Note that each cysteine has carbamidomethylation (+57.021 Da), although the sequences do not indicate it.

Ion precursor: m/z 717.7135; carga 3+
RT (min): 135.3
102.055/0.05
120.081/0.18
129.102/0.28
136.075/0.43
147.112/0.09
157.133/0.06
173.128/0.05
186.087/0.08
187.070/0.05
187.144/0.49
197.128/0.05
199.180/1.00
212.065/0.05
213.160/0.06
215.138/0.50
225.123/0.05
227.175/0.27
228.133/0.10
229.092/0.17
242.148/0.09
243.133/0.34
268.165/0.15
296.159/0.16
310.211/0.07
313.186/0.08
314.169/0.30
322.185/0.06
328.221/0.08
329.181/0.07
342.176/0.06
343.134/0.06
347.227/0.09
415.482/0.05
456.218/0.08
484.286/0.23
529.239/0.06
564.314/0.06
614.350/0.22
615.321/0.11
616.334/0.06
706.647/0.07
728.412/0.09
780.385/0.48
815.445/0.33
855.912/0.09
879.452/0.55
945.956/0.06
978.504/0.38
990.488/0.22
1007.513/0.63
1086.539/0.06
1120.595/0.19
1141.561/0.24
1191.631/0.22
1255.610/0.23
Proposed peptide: IITINNNLNYYSLMHSLK
Match probability: 99%
Mods: none | Calculated monoisotopic mass: 2150.1194 Da | Precursor error: -0.3 ppm | Share of listed intensity explained: 41% | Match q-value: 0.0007 | Source protein: Trk system potassium uptake protein TrkA (NAMH_0239, B9L7Q5) | Measured neutral mass: 2150.119 Da | Order taken from the database: N5-L8, S16-L17
Fragment ions: 147.11 -> y1, 347.23 -> y3, 484.29 -> y4, 615.32 -> y5, 728.41 -> y6, 815.45 -> y7, 978.50 -> y8, 1141.56 -> y9, 1255.61 -> y10, 855.91 -> y14 2+, 227.18 -> b2, 328.22 -> b3, 129.10 -> y1-H2O, 310.21 -> b3-H2O, 199.18 -> a2, 329.18 -> TIN internal, 342.18 -> INN internal, 343.13 -> NNN internal, 456.22 -> INNN internal, 136.08 -> immonium Y
Probable second peptide in the scan: ELAIQVSEEIFR [z=2] - 243.13 -> b2, 314.17 -> b3, 322.19 -> y2, 564.31 -> y4, 780.39 -> y6, 879.45 -> y7, 1007.51 -> y8, 1120.60 -> y9, 1191.63 -> y10

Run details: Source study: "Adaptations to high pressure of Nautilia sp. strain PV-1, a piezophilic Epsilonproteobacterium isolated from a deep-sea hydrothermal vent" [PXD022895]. Taxon: Nautilia sp. PV-1. Recorded for this sample: strain: PV-1; material: cells; genome: NZ_CP026530. Digestion: trypsin. The mass spectrometer was Q Exactive HF.